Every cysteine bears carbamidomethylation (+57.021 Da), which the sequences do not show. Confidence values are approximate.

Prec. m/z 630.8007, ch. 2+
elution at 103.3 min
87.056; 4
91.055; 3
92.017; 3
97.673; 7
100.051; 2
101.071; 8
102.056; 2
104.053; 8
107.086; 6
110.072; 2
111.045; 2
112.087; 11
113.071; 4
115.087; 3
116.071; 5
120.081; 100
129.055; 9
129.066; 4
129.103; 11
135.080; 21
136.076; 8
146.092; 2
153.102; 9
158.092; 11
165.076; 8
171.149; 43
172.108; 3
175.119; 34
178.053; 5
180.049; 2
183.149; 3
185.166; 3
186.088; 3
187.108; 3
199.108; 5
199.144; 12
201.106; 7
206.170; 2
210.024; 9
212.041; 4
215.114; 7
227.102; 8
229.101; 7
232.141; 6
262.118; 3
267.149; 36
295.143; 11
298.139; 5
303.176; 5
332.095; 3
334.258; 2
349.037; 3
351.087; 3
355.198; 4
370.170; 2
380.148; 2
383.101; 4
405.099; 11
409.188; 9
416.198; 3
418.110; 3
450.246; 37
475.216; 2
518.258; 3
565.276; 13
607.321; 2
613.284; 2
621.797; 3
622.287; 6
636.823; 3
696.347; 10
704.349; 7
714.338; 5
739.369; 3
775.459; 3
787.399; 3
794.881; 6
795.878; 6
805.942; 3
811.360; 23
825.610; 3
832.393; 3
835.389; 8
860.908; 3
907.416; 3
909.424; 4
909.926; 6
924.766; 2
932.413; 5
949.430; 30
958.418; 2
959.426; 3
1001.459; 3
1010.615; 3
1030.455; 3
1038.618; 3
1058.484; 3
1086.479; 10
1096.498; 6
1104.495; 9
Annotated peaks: y1+ +R at 175.119 | y2+ +G at 232.141 | y3+ +A at 303.176 | y4+ +F at 450.246 | y5+ +D at 565.276 | b2+ +FF at 295.143 | b3+ +N at 409.188 | b6+ +MRD at 811.360 | b7+ +F at 958.418 | b9+ +AG at 1086.479 | y1-NH3+ at 158.092 | y2-NH3+ at 215.114 | y6-NH3+ at 704.349 | y7-NH3+ at 835.389 | y8-NH3+ at 949.430 | y8-NH3++ at 475.216 | y9-NH3+ at 1096.498 | a2+ at 267.149 | a9+ at 1058.484 | prec-H2O++ at 621.797 | prec-NH3++ at 622.287 | AG-CO internal at 101.071 | AG internal at 129.066 | FN internal at 262.118 | immonium N at 87.056 | immonium M at 104.053 | immonium R-NH3 at 112.087 | immonium F at 120.081
Candidate peptides:
1. FFNMRDFAGR - 0.99
Modified residues: none
Chemical formula: C57H81N17O14S
Share of listed intensity explained: 52%
Backbone bonds with an ion: 7 of 9
Neutral mass: 1259.587 Da
Order taken from the database: M4-R5

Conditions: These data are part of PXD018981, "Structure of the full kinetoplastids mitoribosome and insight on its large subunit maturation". The study covers Leishmania tarentolae and Trypanosoma cruzi cruzi. Peptides were generated by digestion with trypsin. Acquired on Q Exactive.